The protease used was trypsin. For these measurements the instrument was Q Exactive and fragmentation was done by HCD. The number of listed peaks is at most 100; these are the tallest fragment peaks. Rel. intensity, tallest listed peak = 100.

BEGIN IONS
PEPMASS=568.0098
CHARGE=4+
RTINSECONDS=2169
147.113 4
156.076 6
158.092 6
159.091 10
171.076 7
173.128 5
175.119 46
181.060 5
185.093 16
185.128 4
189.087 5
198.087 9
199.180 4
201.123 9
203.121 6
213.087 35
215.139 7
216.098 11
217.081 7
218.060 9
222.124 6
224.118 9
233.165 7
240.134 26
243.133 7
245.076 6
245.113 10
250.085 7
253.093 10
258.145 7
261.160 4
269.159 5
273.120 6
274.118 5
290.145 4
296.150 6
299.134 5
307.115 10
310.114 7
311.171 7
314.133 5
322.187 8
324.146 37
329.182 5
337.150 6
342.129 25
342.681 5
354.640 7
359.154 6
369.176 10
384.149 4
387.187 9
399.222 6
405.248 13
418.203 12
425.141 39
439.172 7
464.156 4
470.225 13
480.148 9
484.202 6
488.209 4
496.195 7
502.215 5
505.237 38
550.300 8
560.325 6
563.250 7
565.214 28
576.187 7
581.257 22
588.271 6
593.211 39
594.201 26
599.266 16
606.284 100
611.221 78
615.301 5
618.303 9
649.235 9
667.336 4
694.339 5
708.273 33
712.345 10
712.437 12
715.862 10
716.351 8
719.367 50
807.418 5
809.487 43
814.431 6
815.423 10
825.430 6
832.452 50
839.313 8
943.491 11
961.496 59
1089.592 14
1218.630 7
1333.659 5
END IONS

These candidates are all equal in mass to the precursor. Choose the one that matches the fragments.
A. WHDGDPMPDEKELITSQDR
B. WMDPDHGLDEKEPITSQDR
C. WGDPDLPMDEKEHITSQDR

A (WHDGDPMPDEKELITSQDR).

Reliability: 99%
Fragment assignments:
| m/z | ion |
|---|---|
| 158.09 | y1-NH3 |
| 159.09 | Imm-W |
| 171.08 | int. TS-H2O |
| 175.12 | y1 |
| 185.09 | int. DP-CO |
| 189.09 | int. TS |
| 198.09 | int. SQ-H2O |
| 213.09 | int. DP |
| 215.14 | int. IT |
| 216.10 | int. SQ |
| 217.08 | int. DE-CO |
| 240.13 | int. EK-H2O |
| 243.13 | int. EL |
| 245.08 | int. DE |
| 253.09 | int. HD |
| 258.15 | int. EK |
| 273.12 | y2-NH3 |
| 290.15 | y2 |
| 296.15 | a2 |
| 310.11 | int. HDG |
| 324.15 | b2 |
| 342.13 | int. PDE |
| 354.64 | b6²⁺ |
| 369.18 | int. EKE-H2O |
| 387.19 | int. EKE |
| 418.20 | y3 |
| 425.14 | int. HDGD |
| 439.17 | b3 |
| 470.23 | int. PDEK |
| 488.21 | y4-NH3 |
| 496.20 | b4 |
| 502.22 | int. DEKE |
| 505.24 | y4 |
| 588.27 | y5-H2O |
| 593.21 | b5-H2O |
| 599.27 | int. PDEKE |
| 606.28 | y5 |
| 611.22 | b5 |
| 667.34 | y11²⁺ |
| 708.27 | b6 |
| 715.86 | y12²⁺ |
| 719.37 | y6 |
| 815.42 | y7-NH3 |
| 832.45 | y7 |
| 839.31 | b7 |
| 943.49 | y8-H2O |
| 961.50 | y8 |
| 1089.59 | y9 |
| 1218.63 | y10 |
| 1333.66 | y11 |